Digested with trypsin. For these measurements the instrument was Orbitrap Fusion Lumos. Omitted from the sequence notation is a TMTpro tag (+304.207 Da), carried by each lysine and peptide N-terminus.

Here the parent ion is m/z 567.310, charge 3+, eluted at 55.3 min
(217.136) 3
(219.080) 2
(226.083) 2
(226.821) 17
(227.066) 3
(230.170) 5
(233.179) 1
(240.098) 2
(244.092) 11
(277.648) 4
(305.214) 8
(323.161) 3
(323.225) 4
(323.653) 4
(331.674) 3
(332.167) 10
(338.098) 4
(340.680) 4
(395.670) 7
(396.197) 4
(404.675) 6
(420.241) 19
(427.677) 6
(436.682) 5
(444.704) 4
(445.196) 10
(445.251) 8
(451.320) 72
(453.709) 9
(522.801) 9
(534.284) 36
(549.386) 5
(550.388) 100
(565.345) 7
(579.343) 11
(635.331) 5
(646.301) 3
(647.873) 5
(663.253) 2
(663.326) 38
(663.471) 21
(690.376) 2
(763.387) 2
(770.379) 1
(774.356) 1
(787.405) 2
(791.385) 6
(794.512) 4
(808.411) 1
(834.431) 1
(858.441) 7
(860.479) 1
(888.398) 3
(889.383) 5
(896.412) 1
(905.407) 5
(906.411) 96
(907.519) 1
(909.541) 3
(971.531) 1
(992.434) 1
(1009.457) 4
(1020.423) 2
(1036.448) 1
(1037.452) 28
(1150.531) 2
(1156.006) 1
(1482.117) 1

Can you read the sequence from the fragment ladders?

The uncharged mass of the precursor at m/z 567.310 (3+) is 1698.908 Da.

Stepping through the y ions from the C-terminus, beginning from water plus a proton (19.018):
y1 451.320: +432.302 = K(+304.21)
y2 550.388: +99.068 = V
y3 663.471: +113.083 = L/I
y4 794.512: +131.041 = M
y5 909.541: +115.029 = D
Last y ion to MH+: 790.37 = residues not identified by this step

Take a proton (1.007) as the start and read the b series from the N-terminus:
b1 420.241: +419.234 = D with the terminal +304.21
b2 534.284: +114.043 = N
b3 663.326: +129.042 = E
b4 791.385: +128.059 = Q
b5 906.411: +115.026 = D
b6 1037.452: +131.041 = M
b7 1150.531: +113.079 = L/I
From the last b ion up to MH+ less water: 531.37 = a gap consistent with K(+304.21) + V

Peptide matched to the spectrum: DNEQDMIVK, computed mass 1698.911 Da. The masses do not tell L from I, so that choice is not read from the ladders.

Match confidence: confident, 99%
Fragment ions: internal NE-H2O (226.083), internal NE (244.092), cleaved tag (305.214), b1 (420.241), y1 (451.320), b2 (534.284), y2 (550.388), a3 (635.331), b3-NH3 (646.301), b3 (663.326), y3 (663.471), a4 (763.387), b4-NH3 (774.356), b4 (791.385), y4 (794.512), b5-H2O (888.398), b5-NH3 (889.383), b5 (906.411), y5 (909.541), a6 (1009.457), b6-NH3 (1020.423), b6 (1037.452), b7 (1150.531)